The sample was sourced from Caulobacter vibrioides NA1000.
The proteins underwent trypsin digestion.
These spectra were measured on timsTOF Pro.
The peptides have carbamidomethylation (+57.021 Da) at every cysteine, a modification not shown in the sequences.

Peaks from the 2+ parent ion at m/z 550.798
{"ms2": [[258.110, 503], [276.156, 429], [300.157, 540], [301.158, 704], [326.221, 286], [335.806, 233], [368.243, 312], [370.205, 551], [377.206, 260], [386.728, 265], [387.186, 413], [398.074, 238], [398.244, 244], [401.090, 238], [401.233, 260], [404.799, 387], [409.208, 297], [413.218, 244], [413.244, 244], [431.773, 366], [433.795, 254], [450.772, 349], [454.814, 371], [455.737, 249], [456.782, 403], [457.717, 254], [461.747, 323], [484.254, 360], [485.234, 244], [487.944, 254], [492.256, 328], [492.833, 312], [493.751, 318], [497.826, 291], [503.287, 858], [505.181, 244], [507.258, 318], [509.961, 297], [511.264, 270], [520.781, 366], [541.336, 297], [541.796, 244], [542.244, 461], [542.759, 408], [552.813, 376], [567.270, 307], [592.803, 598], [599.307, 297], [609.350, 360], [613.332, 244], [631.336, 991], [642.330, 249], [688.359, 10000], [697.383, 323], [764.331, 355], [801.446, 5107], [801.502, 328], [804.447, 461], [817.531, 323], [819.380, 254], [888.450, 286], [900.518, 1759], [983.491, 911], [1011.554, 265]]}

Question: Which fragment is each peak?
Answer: y6 = 688.359 | y7 = 801.446 | y8 = 900.518 | y5 = 631.336 | y4 = 503.287 | b3 = 300.157 | int. QE = 258.110 | y2 = 276.156 | y3-17 = 387.186 | b7 = 697.383 | y9-18 = 1011.554 | y7^2 = 401.233 | int. VIGQ = 398.244 | int. GQVQ = 413.218 | b4 = 413.244 | int. QVQE = 485.234 | parent-18^2 = 541.796 | y5-18 = 613.332

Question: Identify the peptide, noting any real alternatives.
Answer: AEVIGQVQEK (0.99)

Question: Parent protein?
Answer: Alkaline phosphatase (CCNA_01636, A0A0H3C7W8), residues 344 to 353.